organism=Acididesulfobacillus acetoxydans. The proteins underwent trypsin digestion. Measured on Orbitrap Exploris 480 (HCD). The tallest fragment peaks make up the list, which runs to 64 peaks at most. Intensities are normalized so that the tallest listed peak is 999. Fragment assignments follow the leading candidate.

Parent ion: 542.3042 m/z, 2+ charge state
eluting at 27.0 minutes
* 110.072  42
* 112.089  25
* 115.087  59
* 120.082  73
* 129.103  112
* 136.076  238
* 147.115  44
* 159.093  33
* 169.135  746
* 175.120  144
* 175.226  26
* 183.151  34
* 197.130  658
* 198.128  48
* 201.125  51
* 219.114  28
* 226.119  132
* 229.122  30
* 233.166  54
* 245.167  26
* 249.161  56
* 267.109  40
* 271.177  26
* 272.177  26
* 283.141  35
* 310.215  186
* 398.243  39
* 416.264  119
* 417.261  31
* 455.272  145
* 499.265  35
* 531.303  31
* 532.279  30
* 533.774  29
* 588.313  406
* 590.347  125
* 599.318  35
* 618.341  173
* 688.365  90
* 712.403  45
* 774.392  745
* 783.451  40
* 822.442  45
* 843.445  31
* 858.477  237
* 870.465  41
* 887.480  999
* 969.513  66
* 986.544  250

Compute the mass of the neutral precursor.
The value is 1082.594 Da, the product of (m/z − 1.00728) and 2.

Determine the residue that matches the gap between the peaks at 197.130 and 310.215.
Subtraction gives 113.085, which matches the residue mass of leucine or isoleucine (L/I) (113.084).

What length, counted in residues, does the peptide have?
9 residues in total.

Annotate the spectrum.
y1 +R: 175.120
y3 +QL: 416.264
y5 +GD: 588.313
y6 +W: 774.392
y7 +L: 887.480
y8 +V: 986.544
b2 +PV: 197.130
b3 +L: 310.215
y2-NH3: 271.177
y8-NH3: 969.513
a2: 169.135
imm(R-NH3): 112.089
imm(W): 159.093

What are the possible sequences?
PVLWGDQLR [0.99]

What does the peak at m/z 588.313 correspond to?
m/z 588.313 is due to y5, that is, the last 5 residues (GDQLR), charge 1+.